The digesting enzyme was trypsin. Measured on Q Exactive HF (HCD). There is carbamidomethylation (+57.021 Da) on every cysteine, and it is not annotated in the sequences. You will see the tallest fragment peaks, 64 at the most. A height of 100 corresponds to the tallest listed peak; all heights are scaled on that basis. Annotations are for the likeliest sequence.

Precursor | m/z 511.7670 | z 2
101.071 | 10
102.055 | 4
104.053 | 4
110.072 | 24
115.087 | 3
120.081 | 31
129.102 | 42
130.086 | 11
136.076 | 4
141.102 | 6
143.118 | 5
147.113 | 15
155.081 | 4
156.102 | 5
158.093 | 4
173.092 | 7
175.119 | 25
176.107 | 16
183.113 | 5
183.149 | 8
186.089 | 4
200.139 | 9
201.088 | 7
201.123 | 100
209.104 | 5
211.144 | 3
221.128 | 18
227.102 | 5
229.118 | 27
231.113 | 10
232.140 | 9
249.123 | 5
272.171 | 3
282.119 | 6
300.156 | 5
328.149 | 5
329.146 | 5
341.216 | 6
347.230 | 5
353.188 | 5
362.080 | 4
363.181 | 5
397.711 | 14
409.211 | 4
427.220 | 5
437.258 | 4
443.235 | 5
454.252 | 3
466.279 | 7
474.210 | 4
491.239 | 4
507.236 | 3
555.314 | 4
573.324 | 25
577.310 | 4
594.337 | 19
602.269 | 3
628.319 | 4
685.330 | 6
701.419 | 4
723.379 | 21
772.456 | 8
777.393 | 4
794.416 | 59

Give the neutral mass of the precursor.
Using (m/z − 1.00728) × 2, the mass is 1021.519 Da.

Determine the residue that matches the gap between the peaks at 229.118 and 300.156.
The match is alanine (A): gap 71.038, residue mass 71.037.

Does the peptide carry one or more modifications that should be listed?
Nope.

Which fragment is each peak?
175.119 is y1 +R; 466.279 is y3 +YK; 594.337 is y4 +Q; 723.379 is y5 +E; 794.416 is y6 +A; 397.711 is y6(2+); 454.252 is y7(2+) +I; 229.118 is b2 +DI; 300.156 is b3 +A; 158.093 is y1-17; 577.310 is y4-17; 353.188 is y5-18(2+); 777.393 is y6-17; 201.123 is a2; 173.092 is internal AE-28; 201.088 is internal AE; 329.146 is internal AEQ; 101.071 is Imm-Q; 102.055 is Imm-E; 136.076 is Imm-Y

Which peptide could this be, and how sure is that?
DIAEQYKR - 99%

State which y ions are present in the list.
y1, y3, y4, y5, y6 and y7.

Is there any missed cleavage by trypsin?
1; cleavage was missed after K7.